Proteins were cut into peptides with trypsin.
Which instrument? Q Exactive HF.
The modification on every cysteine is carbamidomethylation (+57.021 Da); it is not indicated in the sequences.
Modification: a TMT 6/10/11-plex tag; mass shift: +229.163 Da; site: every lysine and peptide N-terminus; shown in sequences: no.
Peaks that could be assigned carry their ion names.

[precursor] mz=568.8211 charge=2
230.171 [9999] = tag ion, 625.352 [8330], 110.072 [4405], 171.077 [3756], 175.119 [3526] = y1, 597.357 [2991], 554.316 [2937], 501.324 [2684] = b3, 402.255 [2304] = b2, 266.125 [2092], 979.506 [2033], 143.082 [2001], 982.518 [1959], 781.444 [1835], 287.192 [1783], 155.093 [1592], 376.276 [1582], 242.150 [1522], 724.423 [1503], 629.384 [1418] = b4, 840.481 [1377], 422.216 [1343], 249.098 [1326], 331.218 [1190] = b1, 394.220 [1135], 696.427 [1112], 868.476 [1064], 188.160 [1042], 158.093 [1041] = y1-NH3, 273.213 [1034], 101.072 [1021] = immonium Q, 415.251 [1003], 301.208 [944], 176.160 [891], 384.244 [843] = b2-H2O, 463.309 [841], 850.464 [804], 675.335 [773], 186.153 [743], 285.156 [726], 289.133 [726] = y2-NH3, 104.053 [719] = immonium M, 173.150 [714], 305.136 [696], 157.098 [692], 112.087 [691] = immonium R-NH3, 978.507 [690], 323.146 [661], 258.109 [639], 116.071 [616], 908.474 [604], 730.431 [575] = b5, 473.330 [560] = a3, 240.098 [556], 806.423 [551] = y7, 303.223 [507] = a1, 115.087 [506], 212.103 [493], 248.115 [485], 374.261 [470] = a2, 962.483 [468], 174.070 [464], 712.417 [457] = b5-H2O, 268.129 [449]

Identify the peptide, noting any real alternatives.
TAVQTTMR - confident

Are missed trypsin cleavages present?
Missed cleavages: none.

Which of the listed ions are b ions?
b1, b2, b3, b4 and b5.